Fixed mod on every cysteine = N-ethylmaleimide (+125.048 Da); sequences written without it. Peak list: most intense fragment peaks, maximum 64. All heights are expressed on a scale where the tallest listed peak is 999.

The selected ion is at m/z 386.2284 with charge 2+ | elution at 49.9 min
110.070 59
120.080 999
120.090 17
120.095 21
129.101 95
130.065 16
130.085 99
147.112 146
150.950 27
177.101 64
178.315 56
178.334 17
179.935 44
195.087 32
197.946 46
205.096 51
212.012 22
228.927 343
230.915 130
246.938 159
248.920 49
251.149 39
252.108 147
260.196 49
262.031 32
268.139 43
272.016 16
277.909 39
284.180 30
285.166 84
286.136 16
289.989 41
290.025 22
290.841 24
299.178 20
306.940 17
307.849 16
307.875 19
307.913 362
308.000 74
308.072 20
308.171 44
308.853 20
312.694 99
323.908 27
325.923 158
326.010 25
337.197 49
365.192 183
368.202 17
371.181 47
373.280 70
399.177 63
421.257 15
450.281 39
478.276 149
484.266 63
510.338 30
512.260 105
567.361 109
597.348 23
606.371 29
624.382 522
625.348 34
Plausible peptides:
1. FGGHLLK (0.99)
Elemental formula: C37H58N10O8 | Precursor error: -2.2 ppm | Share of listed intensity explained: 58% | Backbone bonds with an ion: 6 of 6 | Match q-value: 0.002 | Precursor neutral mass: 770.442 Da | Termini: one end was not made by the enzyme | Residues whose order the peaks leave open: none
What each peak is: 147.11 -> y1 +K; 260.20 -> y2 +L; 373.28 -> y3 +L; 510.34 -> y4 +H; 567.36 -> y5 +G; 284.18 -> y5^2; 624.38 -> y6 +G; 312.69 -> y6^2; 205.10 -> b2 +FG; 399.18 -> b4 +GH; 512.26 -> b5 +L; 625.35 -> b6 +L; 129.10 -> y1-H2O; 130.09 -> y1-NH3; 177.10 -> a2; 371.18 -> a4; 484.27 -> a5; 597.35 -> a6; 195.09 -> internal GH; 251.15 -> internal HL; 252.11 -> internal GGH; 308.17 -> internal GHL; 365.19 -> internal GGHL; 421.26 -> internal GHLL; 110.07 -> immonium H; 120.08 -> immonium F

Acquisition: The study's record names Yarrowia lipolytica and Rhodotorula toruloides. The sample was digested using trypsin. The method of fragmentation was HCD.